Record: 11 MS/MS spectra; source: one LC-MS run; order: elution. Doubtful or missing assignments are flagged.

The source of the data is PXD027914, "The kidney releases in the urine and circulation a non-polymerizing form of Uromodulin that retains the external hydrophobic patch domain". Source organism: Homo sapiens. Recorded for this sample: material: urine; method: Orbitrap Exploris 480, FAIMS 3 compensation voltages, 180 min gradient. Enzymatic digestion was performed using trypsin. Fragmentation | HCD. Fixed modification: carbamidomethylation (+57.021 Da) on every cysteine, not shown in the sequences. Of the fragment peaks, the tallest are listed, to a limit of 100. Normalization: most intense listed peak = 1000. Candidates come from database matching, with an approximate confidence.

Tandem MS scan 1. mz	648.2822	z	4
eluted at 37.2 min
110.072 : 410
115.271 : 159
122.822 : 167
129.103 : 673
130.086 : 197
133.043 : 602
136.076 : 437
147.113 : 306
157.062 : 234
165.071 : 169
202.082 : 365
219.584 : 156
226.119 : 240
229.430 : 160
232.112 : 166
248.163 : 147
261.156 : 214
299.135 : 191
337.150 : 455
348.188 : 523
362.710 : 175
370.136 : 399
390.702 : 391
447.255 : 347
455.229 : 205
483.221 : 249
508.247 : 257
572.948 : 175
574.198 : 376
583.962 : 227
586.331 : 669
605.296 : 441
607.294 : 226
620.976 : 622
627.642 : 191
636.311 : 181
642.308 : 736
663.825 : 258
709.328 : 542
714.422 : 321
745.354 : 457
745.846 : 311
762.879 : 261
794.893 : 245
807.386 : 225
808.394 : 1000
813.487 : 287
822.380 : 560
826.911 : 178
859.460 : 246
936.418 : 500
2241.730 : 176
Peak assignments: y1 +K = 147.113; y2 +N = 261.156; y3 +S = 348.188; y4 +V = 447.255; y5 +C = 607.294; y8 +GGT = 822.380; y9 +N = 936.418; b2 +SN = 202.082; b6 = 709.328; b7 +V = 808.394; y1-H2O = 129.103; y1-NH3 = 130.086; internal PSN = 299.135; H immonium = 110.072; C(cam) immonium = 133.043
Assignment: SNELHQVPSNCDCLNGGTCVSNK (prob. 0.90)
Mods: only the fixed ones
Elemental formula: C101H164N34O40S3
Precursor error: -0.4 ppm
Intensity explained: 38%
Taxon: Homo sapiens
Precursor neutral mass: 2589.100 Da
Order not fixed by the main ion series: S1-N2, E3-Q6, P8-L14, G16-T18

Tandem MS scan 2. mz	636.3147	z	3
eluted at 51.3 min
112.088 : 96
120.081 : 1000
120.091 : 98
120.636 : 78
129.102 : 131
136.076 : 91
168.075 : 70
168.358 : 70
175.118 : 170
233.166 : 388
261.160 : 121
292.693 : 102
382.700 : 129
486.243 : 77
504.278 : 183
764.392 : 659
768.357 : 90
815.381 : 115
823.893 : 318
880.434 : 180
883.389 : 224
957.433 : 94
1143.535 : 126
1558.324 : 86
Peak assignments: y1 +R = 175.118; y4 +EVT = 504.278; y6 +PY = 764.392; y6(2+) = 382.700; y14(2+) = 823.893; y15(2+) +L = 880.434; b2 +FL = 261.160; b10 = 1143.535; y14-NH3(2+) = 815.381; a2 = 233.166; R-NH3 immonium = 112.088; F immonium = 120.081; Y immonium = 136.076
Assignment: FLNSRPTPDDPYEVTR (prob. 0.90)
Mods: none
Elemental formula: C84H127N23O28
Precursor error: +0.1 ppm
Intensity explained: 76%
Taxon: Homo sapiens
Precursor neutral mass: 1905.922 Da
Order not fixed by the main ion series: N3-D10, P11-Y12, E13-T15

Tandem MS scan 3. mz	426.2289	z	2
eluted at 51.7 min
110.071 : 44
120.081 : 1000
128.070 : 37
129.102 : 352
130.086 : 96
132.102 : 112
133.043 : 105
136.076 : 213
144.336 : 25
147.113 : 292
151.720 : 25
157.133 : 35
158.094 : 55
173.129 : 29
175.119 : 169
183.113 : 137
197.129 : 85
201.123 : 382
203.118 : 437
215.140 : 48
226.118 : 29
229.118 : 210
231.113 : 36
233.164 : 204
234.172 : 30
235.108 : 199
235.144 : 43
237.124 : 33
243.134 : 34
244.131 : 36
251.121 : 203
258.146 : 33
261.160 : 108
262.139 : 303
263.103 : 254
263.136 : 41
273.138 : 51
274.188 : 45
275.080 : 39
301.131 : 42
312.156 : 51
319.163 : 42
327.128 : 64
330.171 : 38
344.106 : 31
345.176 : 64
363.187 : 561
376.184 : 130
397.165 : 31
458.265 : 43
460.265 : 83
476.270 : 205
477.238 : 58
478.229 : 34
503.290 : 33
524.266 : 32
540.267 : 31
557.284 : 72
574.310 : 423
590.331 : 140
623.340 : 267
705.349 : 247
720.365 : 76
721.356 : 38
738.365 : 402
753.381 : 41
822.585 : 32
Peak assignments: y1 +K = 147.113; y2 +D = 262.139; y3 +T = 363.187; y4 +L = 476.270; y5 +F = 623.340; y6 +D = 738.365; b2 +ID = 229.118; b3 +F = 376.184; b6 +LTD = 705.349; y1-H2O = 129.102; y1-NH3 = 130.086; y2-H2O = 244.131; y3-H2O = 345.176; y4-H2O = 458.265; a2 = 201.123; internal LT-H2O = 197.129; internal LT = 215.140; internal FL-CO = 233.164; internal DF-CO = 235.108; internal FL = 261.160; internal DF = 263.103; F immonium = 120.081
Assignment: IDFLTDK (prob. 0.99)
Mods: none
Elemental formula: C39H62N8O13
Precursor error: -0.5 ppm
Intensity explained: 62%
Taxon: Homo sapiens
Precursor neutral mass: 850.443 Da
Order not fixed by the main ion series: none

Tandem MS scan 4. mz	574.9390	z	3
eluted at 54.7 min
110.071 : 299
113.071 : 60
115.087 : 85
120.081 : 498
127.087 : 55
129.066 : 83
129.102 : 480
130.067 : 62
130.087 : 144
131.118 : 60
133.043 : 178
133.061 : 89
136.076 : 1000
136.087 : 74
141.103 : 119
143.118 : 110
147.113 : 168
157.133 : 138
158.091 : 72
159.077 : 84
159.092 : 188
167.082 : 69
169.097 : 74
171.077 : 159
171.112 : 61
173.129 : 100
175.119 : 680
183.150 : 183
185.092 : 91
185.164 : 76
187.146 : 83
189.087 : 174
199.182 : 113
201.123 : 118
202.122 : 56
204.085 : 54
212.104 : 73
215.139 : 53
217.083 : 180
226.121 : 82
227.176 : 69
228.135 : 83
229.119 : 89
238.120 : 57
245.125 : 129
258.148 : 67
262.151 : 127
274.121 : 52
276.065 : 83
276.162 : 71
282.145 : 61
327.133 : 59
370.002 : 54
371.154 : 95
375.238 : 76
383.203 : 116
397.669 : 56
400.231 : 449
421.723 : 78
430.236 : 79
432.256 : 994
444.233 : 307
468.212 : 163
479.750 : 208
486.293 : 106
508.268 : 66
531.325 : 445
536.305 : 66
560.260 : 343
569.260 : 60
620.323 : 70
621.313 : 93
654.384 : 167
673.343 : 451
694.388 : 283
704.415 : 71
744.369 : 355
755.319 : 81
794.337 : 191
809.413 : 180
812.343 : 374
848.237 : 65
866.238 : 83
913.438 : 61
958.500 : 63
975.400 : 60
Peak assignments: y1 +R = 175.119; y2 +S = 262.151; y3 +I = 375.238; y4 +G = 432.256; y5 +V = 531.325; y6 +Y = 694.388; y7 +D = 809.413; b2 +TD = 217.083; b6 = 569.260; b8 +DA = 755.319; b9 +G = 812.343; y1-NH3 = 158.091; y2-NH3 = 245.125; b9-H2O = 794.337; a2 = 189.087; internal PPS = 282.145; internal PSAD = 371.154; internal PPSAD = 468.212; Y immonium = 136.076
Assignment: TDPPSADAGTDYVGISR selected as M+1 (prob. 0.99)
Mods: none
Elemental formula: C72H112N20O29
Intensity explained: 39%
Taxon: Homo sapiens
Precursor neutral mass: 1721.795 Da (M+1 peak)
Order not fixed by the main ion series: T1-D2, P3-A6, D7-A8

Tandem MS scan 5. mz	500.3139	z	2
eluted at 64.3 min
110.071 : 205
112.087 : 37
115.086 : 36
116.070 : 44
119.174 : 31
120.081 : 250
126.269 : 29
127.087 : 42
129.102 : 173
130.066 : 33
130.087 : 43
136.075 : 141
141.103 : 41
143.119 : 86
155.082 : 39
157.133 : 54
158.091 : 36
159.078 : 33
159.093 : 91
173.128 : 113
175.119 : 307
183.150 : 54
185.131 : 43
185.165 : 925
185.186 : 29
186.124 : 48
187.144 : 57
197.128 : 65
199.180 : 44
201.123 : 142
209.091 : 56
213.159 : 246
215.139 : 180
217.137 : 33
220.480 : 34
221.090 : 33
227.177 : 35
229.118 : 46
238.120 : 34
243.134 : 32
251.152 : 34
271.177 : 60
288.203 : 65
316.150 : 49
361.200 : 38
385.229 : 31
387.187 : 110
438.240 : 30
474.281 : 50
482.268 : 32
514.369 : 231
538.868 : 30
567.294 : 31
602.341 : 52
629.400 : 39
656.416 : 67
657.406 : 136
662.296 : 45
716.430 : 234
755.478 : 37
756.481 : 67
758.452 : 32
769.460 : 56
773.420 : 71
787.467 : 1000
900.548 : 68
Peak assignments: y1 +R = 175.119; y2 +I = 288.203; y4 +LI = 514.369; y5 +D = 629.400; y6 +S = 716.430; y7 +A = 787.467; y8 +I = 900.548; b2 +VI = 213.159; y1-NH3 = 158.091; y2-NH3 = 271.177; y7-H2O = 769.460; y7-H2O(2+) = 385.229; a2 = 185.165; internal AS = 159.078; internal LI-CO = 199.180; internal DL-CO = 201.123; internal LI = 227.177; internal DL = 229.118; internal SDL = 316.150; internal IASD = 387.187; R-NH3 immonium = 112.087
Assignment: VIASDLIIR (prob. 0.99)
Mods: none
Elemental formula: C45H82N12O13
Precursor error: +0.8 ppm
Intensity explained: 57%
Taxon: Homo sapiens
Precursor neutral mass: 998.613 Da
Order not fixed by the main ion series: none

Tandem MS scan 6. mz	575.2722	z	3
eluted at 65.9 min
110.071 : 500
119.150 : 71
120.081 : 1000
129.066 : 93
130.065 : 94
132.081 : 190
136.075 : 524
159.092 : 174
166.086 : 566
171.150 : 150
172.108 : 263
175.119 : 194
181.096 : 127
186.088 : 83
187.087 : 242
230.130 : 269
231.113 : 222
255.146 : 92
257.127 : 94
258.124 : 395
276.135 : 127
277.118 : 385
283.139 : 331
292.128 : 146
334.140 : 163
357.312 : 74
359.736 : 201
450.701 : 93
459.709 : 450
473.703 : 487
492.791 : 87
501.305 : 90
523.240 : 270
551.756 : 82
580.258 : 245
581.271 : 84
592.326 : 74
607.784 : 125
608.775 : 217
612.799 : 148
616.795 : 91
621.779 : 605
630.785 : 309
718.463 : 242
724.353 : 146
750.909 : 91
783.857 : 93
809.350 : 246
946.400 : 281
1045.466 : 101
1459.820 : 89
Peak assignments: y1 +F = 166.086; b7 = 809.350; b8 +H = 946.400; b8(2+) = 473.703; b9 +V = 1045.466; b9(2+) = 523.240; b10(2+) +G = 551.756; b11(2+) +G = 580.258; b12(2+) +T = 630.785; y2-H2O = 276.135; y2-NH3 = 277.118; y3-NH3 = 334.140; b12-H2O(2+) = 621.779; internal GQ = 186.088; H immonium = 110.071; F immonium = 120.081
Assignment: DTDRFSSHVGGTLGQF (prob. 0.90)
Mods: none
Elemental formula: C74H110N22O26
Precursor error: -0.8 ppm
Intensity explained: 47%
Taxon: Homo sapiens
Precursor neutral mass: 1722.795 Da
Order not fixed by the main ion series: D1-S7, L13-Q15

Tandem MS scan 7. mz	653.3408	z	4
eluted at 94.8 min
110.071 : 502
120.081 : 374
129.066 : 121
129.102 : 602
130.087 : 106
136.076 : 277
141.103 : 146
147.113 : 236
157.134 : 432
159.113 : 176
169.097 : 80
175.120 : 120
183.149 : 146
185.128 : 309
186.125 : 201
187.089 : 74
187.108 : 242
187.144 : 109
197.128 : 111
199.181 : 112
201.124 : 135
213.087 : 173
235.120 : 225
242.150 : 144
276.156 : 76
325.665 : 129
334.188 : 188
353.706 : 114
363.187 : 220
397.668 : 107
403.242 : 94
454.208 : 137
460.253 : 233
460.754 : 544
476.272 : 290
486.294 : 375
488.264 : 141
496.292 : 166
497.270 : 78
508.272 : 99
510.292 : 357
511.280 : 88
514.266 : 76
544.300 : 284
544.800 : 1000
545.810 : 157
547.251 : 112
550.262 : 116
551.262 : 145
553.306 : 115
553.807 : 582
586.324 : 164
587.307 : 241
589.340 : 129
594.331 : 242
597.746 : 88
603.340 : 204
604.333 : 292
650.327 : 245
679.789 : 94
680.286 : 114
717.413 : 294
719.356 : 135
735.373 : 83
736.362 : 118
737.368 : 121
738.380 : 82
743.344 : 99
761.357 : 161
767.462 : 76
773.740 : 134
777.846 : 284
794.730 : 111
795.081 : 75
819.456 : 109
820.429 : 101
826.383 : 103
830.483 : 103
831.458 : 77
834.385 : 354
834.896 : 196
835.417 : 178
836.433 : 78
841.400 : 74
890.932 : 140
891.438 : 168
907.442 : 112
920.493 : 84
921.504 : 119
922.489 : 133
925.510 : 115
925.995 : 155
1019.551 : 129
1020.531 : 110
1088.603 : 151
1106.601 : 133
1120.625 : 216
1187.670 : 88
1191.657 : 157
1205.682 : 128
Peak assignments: y1 +K = 147.113; y2 +E = 276.156; y3 +S = 363.187; y4 +L = 476.272; y5 +Q = 604.333; y6 +L = 717.413; y7 +L = 830.483; y14(2+) = 819.456; y16(2+) +PD = 925.510; b2 +VP = 197.128; b3 +H = 334.188; b7 = 761.357; b14(2+) = 777.846; b15(2+) +L = 834.385; b16(2+) +L = 890.932; y1-H2O = 129.102; y1-NH3 = 130.087; y5-H2O = 586.324; y5-NH3 = 587.307; b7-H2O = 743.344; b8-NH3 = 841.400; H immonium = 110.071; b16(2+)+i = 891.438
Assignment: VPHPDSQPDTIDHDLLLLQLSEK (prob. 0.99)
Mods: none
Elemental formula: C115H184N30O39
Precursor error: +0.2 ppm
Intensity explained: 27%
Taxon: Homo sapiens
Precursor neutral mass: 2609.334 Da
Order not fixed by the main ion series: V1-P2, P4-Q7, P8-D9, T10-D14

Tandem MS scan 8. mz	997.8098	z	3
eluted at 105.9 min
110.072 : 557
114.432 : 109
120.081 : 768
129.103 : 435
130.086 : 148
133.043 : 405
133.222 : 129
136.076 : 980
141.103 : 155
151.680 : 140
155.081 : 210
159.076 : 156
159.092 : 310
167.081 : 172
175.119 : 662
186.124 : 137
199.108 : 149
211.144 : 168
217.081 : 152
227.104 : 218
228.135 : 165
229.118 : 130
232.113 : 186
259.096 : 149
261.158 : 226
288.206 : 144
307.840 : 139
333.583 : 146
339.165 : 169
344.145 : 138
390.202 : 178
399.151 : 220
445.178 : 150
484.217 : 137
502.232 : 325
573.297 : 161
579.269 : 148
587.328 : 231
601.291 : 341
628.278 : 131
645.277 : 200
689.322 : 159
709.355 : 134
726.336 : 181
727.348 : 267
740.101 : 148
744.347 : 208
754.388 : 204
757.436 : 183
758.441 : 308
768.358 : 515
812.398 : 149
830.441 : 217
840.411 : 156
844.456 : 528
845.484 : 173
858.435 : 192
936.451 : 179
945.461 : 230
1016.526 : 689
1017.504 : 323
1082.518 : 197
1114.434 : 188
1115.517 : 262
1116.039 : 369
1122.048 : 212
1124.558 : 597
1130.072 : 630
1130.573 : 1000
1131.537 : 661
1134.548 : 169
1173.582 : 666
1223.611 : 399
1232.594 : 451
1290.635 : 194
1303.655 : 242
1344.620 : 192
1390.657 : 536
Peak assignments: y1 +R = 175.119; y2 +L = 288.206; y5 +NAN = 587.328; y7 +GL = 757.436; y8 +S = 844.456; y10 +GD = 1016.526; y11 +D = 1131.537; y12 +T = 1232.594; y13 +A = 1303.655; y14 +S = 1390.657; y23(2+) = 1124.558; b7 = 744.347; b11 = 1082.518; b13 +YV = 1344.620; y23-NH3(2+) = 1116.039; b7-H2O = 726.336; internal PPGSY = 502.232; Y immonium = 136.076
Assignment: VN(deam)LSEEAPPGSYVSGISATDGDSGLNANLR (prob. 0.85)
Mods: deamidation on N2
Elemental formula: C125H199N35O50
Precursor error: -1.0 ppm
Intensity explained: 33%
Taxon: Homo sapiens
Precursor neutral mass: 2990.408 Da
Order not fixed by the main ion series: V1-A7, P8-S11, Y12-V13, S14-I16, G21-D22, G24-L25, N26-N28

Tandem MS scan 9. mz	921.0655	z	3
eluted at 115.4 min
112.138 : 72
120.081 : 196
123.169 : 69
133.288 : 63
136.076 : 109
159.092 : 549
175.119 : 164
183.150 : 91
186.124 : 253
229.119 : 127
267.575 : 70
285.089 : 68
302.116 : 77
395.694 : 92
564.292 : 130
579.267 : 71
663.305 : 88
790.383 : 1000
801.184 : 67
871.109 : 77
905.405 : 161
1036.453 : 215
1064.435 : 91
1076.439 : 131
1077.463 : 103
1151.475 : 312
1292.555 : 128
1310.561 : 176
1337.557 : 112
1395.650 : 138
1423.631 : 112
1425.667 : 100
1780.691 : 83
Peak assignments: y1 +R = 175.119; y5 = 564.292; y7 +PE = 790.383; y7(2+) = 395.694; y8 +D = 905.405; y9 +M = 1036.453; y10 +D = 1151.475; y11 +W = 1337.557; b2 +ID = 229.119; b10 = 1076.439; b12 +FS = 1310.561; b13 +L = 1423.631; b12-H2O = 1292.555; F immonium = 120.081; W immonium = 159.092
Assignment: IDSSGDRETDFSLWDMDPENGAFR selected as M+1 (prob. 0.90)
Mods: none
Elemental formula: C117H170N32O44S
Intensity explained: 68%
Taxon: Homo sapiens
Precursor neutral mass: 2760.175 Da (M+1 peak)
Order not fixed by the main ion series: I1-D2, S3-D10, F11-S12, P18-E19, N20-F23

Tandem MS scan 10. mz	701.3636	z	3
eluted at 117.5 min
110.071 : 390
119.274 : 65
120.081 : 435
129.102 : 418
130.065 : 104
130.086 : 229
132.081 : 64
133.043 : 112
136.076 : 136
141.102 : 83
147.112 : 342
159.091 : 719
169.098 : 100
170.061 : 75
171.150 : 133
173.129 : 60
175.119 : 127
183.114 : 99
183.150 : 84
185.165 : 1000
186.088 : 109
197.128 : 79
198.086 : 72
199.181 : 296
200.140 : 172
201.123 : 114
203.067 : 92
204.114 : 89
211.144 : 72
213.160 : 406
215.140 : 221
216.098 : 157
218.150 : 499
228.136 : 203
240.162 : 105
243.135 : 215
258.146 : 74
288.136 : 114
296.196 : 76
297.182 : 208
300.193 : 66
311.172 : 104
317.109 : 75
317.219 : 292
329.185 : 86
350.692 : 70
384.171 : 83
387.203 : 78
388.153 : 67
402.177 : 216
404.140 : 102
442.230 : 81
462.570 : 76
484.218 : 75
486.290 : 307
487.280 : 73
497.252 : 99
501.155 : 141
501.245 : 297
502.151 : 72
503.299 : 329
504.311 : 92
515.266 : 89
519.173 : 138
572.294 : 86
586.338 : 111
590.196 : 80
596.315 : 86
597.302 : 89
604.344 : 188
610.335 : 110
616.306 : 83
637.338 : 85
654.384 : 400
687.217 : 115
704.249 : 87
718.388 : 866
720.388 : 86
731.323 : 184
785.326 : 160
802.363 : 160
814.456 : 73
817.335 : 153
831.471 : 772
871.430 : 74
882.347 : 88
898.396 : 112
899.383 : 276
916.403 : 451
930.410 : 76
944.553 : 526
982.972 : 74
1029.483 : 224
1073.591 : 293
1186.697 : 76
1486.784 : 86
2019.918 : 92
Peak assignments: y1 +K = 147.112; y2 +A = 218.150; y3 +V = 317.219; y4 +W = 503.299; y5 +T = 604.344; y6 +N = 718.388; y7 +I = 831.471; y8 +L = 944.553; y9 +E = 1073.591; y10 +L = 1186.697; y13 +DAN = 1486.784; b2 +VL = 213.160; b3 +S = 300.193; b7 = 731.323; b8 +A = 802.363; b9 +N = 916.403; b10 +L = 1029.483; y1-H2O = 129.102; y1-NH3 = 130.086; y2-H2O = 200.140; y2-NH3 = 201.123; y5-H2O = 586.338; y6-H2O(2+) = 350.692; y7-NH3 = 814.456; b8-NH3 = 785.326; b9-H2O = 898.396; b9-NH3 = 899.383; a2 = 185.165; internal AN = 186.088; internal NT-H2O = 198.086; internal SN(deam) = 203.067; internal LE-CO = 215.140; internal NT = 216.098; internal NL = 228.136; internal LE = 243.135; internal TW = 288.136; internal SN(deam)N = 317.109; internal TWV = 387.203; internal NTW = 402.177; internal SN(deam)NS = 404.140; internal NTWV = 501.245; W immonium = 159.091
Assignment: VLSN(deam)NSDANLELINTWVAK (prob. 0.50); else VLSNN(deam)SDANLELINTWVAK (prob. 0.45)
Taxon: Homo sapiens
Precursor neutral mass: 2101.069 Da

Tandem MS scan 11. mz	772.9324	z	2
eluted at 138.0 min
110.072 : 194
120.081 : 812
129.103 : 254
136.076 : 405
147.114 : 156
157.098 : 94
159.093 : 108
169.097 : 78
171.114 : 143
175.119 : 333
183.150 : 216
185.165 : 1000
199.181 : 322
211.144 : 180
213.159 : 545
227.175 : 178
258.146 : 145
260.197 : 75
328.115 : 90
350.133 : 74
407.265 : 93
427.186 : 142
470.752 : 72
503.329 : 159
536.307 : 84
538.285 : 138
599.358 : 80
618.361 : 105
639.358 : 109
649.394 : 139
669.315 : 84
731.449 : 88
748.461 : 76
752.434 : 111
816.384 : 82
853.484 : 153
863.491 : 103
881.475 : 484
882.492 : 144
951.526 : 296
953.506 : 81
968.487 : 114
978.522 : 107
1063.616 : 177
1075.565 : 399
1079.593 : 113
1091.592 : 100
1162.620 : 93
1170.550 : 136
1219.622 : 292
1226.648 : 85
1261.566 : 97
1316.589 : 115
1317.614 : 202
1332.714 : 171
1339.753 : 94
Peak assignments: y1 +K = 147.114; y2 +L = 260.197; y3 +F = 407.265; y4 +E = 536.307; y5 +L = 649.394; y6 +V = 748.461; y7 +D = 863.491; y8 +D = 978.522; y9 +P = 1075.565; y9(2+) = 538.285; y10 +S = 1162.620; y11 +G = 1219.622; y12 +L = 1332.714; b2 +VI = 213.159; y1-H2O = 129.103; a2 = 185.165; internal LG = 171.114; internal IL-CO = 199.181; internal IL = 227.175; internal LGS = 258.146; internal PDD = 328.115; internal PDDV = 427.186; F immonium = 120.081
Assignment: VILGSPDDVLEFLK (prob. 0.99)
Mods: none
Elemental formula: C72H117N15O22
Precursor error: +0.3 ppm
Intensity explained: 53%
Taxon: Homo sapiens
Precursor neutral mass: 1543.850 Da
Order not fixed by the main ion series: V1-I2